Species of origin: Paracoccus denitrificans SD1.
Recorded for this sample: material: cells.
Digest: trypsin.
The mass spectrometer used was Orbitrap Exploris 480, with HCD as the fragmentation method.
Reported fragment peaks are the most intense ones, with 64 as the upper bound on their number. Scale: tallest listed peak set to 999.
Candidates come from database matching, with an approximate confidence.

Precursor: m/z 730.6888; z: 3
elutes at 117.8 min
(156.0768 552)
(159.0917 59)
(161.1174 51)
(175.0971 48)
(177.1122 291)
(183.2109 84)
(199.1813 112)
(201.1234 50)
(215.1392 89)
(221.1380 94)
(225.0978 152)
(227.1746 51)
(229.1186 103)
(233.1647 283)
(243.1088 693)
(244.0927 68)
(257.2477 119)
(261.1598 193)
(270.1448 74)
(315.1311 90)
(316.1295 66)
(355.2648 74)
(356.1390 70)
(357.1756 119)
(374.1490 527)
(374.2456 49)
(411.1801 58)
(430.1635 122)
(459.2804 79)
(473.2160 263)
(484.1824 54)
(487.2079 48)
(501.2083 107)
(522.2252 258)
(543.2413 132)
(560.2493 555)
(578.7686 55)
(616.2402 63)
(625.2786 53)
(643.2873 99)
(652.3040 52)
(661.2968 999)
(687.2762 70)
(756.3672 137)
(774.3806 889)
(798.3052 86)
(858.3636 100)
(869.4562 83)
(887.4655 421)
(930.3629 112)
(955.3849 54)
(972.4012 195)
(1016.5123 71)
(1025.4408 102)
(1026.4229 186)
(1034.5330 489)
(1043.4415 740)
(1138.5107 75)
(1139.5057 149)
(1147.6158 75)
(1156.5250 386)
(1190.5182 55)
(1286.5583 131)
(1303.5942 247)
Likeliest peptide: [Gln->pyro-Glu]-QDEPFQMLATTLGADPFIGR
Conf.: 0.60
Observed mass: 2189.045 Da
Interpreted peaks:
  1147.6158 y11
  869.4562 y16++
  972.4012 b8
  1043.4415 b9 +A
  955.3849 b8-NH3
  1025.4408 b9-H2O
  1026.4229 b9-NH3